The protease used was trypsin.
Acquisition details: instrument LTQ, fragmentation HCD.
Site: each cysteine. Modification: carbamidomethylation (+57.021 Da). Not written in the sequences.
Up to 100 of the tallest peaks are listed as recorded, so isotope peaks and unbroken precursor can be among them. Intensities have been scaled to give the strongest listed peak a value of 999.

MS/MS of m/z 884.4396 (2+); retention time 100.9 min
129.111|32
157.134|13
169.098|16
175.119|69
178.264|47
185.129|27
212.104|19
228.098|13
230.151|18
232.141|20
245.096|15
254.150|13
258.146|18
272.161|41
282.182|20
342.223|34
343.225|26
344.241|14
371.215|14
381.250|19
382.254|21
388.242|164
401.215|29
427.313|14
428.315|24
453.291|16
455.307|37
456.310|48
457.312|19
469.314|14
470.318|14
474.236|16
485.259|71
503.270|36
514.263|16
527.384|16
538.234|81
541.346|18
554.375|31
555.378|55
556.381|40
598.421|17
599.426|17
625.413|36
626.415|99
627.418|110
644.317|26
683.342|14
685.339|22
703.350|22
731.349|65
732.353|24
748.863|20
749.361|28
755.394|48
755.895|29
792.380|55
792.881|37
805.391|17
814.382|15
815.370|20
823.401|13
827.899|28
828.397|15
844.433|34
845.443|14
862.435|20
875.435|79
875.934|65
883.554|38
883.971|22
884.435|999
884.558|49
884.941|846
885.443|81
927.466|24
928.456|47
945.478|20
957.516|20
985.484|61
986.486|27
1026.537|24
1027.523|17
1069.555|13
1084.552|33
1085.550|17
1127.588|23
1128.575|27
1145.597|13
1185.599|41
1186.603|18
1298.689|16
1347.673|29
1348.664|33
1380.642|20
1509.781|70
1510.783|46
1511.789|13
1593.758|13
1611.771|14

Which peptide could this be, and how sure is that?
LASMGYTVLEAEN[+0.9840]GRR
Assignment confidence: 0.99
Competing matches: none

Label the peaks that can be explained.
mz,ion
175.119,y1
388.242,y3
503.270,y4
703.350,y6
945.478,y8
1145.597,y10
683.342,y12^2+
748.863,y13^2+
792.380,y14^2+
827.899,y15^2+
185.129,b2
272.161,b3
823.401,b8
1380.642,b13
1593.758,b15
371.215,y3-NH3
485.259,y4-H2O
685.339,y6-H2O
814.382,y7-H2O
815.370,y7-NH3
927.466,y8-H2O
928.456,y8-NH3
1026.537,y9-H2O
1027.523,y9-NH3
514.263,y9-NH3^2+
1127.588,y10-H2O
1128.575,y10-NH3
1347.673,y12-H2O
1348.664,y12-NH3
254.150,b3-H2O
805.391,b8-H2O
157.134,a2
875.435,precursor-H2O^2+
884.435,precursor^2+
749.361,y13^2+ isotope
792.881,y14^2+ isotope
828.397,y15^2+ isotope
875.934,precursor-H2O^2+ isotope
884.941,precursor^2+ isotope
885.443,precursor^2+ 2nd isotope

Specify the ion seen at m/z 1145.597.
Assignment for m/z 1145.597: y10, i.e. the last 10 residues (TVLEAENGRR), charge 1+.